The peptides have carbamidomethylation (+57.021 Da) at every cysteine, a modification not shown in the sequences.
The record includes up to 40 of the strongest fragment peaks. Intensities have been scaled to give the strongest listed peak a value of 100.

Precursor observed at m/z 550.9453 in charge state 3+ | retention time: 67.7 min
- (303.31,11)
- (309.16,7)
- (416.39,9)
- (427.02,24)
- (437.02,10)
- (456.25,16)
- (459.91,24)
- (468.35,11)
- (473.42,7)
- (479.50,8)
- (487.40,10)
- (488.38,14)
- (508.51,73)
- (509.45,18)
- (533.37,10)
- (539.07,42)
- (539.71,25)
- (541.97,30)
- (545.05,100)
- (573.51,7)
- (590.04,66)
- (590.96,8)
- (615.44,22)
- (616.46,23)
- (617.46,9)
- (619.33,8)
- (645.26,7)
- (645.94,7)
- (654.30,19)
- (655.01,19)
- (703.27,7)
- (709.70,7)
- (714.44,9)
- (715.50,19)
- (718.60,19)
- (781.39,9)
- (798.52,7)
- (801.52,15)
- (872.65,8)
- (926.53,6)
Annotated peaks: 488.38 y4; 616.46 y5; 715.50 y6; 427.02 y7++; 590.04 y9++; 654.30 y10++; 718.60 y11++; 479.50 y11+++; 456.25 b4-NH3; 619.33 b5-NH3; 781.39 b6-H2O; 459.91 b7-H2O++; 573.51 b9-H2O++; 508.51 y8++ or y12+++; 545.05 parent-H2O+++; 617.46 y5 iso1
What it could be:
  QSQEYYHVQSLIR, 0.99
Intensity explained: 58%
Backbone bonds with an ion: 7 of 12
Residues the ladder does not order: Q1-S2, S10-R13

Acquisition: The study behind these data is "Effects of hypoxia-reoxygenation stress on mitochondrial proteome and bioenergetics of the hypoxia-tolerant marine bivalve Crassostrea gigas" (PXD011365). Derived from Magallana gigas. Sample details: material: gill mitochondria; extract: phosphoprotein-enriched mitochondrial proteins. Proteins were proteolysed with trypsin. The spectra were recorded with CID fragmentation. Fragments were measured at unit resolution, so match them within 0.5 m/z.